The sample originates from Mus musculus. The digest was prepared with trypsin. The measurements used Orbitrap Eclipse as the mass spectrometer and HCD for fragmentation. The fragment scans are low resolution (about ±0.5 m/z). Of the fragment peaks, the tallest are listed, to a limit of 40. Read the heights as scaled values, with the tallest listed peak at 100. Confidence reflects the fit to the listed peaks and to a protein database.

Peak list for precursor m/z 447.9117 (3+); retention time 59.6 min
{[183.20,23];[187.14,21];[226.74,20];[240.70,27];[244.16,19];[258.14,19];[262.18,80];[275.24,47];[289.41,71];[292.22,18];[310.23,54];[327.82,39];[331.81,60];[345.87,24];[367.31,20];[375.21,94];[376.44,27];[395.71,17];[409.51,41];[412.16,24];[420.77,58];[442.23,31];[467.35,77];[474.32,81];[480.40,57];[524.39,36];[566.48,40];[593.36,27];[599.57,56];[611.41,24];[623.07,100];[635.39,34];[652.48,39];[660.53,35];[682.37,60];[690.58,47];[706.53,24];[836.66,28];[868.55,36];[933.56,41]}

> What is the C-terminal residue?
The residue is lysine (K).

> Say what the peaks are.
- y12 2+, 623.07
- b8 2+, 375.21
- y4, 480.40
- y2, 310.23
- y6, 690.58
- b7, 652.48
- b6, 524.39
- p-H2O 3+, 442.23
- y5, 593.36
- y4 2+, 240.70
- y6 2+, 345.87
- y3, 367.31
- y2-H2O, 292.22

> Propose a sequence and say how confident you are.
1) PPGASNQPLLGYK	very high, 99%